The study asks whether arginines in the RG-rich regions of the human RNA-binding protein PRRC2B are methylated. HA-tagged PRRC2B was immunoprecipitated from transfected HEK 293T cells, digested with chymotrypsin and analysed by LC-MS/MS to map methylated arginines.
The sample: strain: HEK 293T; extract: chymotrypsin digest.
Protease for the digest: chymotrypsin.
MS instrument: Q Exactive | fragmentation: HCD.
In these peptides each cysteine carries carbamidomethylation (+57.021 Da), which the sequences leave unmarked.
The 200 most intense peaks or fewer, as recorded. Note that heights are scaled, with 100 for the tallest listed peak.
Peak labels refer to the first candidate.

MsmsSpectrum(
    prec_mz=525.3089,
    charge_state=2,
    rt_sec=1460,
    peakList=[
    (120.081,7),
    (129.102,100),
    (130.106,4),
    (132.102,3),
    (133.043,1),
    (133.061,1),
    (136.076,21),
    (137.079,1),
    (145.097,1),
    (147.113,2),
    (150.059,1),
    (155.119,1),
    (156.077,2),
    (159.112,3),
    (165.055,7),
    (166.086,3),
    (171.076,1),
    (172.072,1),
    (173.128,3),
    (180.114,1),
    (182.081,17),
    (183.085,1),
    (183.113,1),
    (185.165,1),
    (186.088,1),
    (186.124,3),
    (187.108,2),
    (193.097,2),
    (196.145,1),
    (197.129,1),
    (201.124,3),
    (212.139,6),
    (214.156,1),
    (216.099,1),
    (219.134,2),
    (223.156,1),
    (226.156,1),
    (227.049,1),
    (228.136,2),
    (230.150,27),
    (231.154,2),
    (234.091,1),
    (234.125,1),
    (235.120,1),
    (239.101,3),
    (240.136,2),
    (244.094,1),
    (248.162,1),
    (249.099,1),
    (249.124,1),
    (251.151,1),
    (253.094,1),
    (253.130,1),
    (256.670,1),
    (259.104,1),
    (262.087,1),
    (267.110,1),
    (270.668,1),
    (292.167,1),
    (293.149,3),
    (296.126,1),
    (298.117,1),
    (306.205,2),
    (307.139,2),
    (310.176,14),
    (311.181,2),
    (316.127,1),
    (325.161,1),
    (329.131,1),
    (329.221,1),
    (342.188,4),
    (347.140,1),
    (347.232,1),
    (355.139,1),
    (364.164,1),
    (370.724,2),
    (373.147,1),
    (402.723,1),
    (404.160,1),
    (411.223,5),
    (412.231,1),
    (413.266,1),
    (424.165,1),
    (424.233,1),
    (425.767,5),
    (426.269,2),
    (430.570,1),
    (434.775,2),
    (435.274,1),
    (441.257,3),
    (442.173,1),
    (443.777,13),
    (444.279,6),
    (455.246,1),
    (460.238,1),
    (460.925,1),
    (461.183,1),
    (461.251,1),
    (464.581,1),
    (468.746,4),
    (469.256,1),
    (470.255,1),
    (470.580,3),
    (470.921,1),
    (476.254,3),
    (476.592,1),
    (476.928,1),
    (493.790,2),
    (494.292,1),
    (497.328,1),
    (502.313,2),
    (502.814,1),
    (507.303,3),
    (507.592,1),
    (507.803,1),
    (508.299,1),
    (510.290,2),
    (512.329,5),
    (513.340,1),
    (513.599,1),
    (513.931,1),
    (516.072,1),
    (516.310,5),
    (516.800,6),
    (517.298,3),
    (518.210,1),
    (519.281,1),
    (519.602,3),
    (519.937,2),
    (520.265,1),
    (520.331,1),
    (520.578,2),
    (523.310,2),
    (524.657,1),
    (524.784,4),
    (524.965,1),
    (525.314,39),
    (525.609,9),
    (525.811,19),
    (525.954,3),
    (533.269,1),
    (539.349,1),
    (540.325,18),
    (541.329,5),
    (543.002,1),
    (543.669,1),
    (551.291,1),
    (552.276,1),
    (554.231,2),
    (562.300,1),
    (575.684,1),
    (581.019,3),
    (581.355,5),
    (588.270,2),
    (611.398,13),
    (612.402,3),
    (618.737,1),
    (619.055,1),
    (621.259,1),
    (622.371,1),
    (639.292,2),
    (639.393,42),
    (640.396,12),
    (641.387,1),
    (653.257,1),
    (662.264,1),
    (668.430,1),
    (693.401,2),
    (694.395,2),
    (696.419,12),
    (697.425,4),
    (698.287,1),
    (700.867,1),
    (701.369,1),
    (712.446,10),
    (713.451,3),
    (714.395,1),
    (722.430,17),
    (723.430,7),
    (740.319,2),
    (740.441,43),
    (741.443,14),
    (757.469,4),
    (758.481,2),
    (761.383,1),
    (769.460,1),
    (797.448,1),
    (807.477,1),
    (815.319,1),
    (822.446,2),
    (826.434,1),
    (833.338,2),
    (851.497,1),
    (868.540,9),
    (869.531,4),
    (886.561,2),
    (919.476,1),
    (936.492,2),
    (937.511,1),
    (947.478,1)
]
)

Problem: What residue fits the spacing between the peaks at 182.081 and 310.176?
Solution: Gap: 128.095 | Match: lysine (K) | Residue mass: 128.095

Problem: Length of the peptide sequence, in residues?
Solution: Residues: 9.

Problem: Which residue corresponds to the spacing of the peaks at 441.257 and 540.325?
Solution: Taking the difference yields 99.068, in agreement with valine (V), residue mass 99.068.

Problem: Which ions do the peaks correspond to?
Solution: 182.081 is y1 +Y, 310.176 is y2 +K, 411.223 is y3 +T, 510.290 is y4 +V, 186.088 is b2 +AN, 342.188 is b3 +R, 441.257 is b4 +V, 540.325 is b5 +V, 270.668 is b5 2+, 639.393 is b6 +V, 740.441 is b7 +T, 370.724 is b7 2+, 868.540 is b8 +K, 434.775 is b8 2+, 292.167 is y2-H2O, 293.149 is y2-NH3, 325.161 is b3-NH3, 424.233 is b4-NH3, 622.371 is b6-NH3, 722.430 is b7-H2O, 425.767 is b8-H2O 2+, 512.329 is a5, 611.398 is a6, 712.446 is a7, 516.800 is p-NH3 2+, 329.221 is internal VTK, 136.076 is immonium Y, 137.079 is immonium Y M+1, 183.085 is y1 M+1, 311.181 is y2 M+1, 426.269 is b8-H2O 2+ M+1, 435.274 is b8 2+ M+1, 517.298 is p-NH3 2+ M+1, 541.329 is b5 M+1, 612.402 is a6 M+1, 640.396 is b6 M+1, 713.451 is a7 M+1, 723.430 is b7-H2O M+1, 741.443 is b7 M+1

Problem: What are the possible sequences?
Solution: ANRVVVTKY
Chance of being right: 0.99
Alternative assignments: none in contention

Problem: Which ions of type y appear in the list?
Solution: y1, y2, y3 and y4.